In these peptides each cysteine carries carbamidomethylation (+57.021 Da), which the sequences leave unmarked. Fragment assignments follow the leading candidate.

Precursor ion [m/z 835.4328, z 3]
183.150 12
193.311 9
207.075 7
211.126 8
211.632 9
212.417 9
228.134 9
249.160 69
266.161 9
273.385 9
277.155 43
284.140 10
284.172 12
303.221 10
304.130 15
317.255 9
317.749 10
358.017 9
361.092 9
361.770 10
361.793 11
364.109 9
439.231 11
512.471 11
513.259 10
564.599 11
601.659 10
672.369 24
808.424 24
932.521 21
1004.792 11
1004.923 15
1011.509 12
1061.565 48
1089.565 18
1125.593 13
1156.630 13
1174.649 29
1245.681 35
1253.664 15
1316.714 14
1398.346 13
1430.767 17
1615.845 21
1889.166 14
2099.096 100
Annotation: {"284.17": "y2", "672.37": "y6", "932.52": "y8", "1061.57": "y9", "1174.65": "y10", "1245.68": "y11", "1316.71": "y12", "1430.77": "y13", "1615.85": "y15", "808.42": "y15(2+)", "2099.10": "y19", "277.16": "b2", "266.16": "y2-H2O", "1156.63": "y10-H2O", "249.16": "a2", "284.14": "PW internal", "439.23": "STLH internal"}
Match: LYEPWSIGQNAAIEFLSSTLHK
Estimated probability: 99%
Mods: none | Error: +0.7 ppm | Order not shown by the fragments: L1-Y2, P4-I7, G8-Q9, F15-L16, S17-L20, H21-K22

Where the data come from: Organism of origin: Saccharomyces cerevisiae. Digestion enzyme: trypsin. MS used: Orbitrap Fusion Lumos. Peaks come from MaxQuant's processed lists, in which most multiply charged fragments are given as 1+.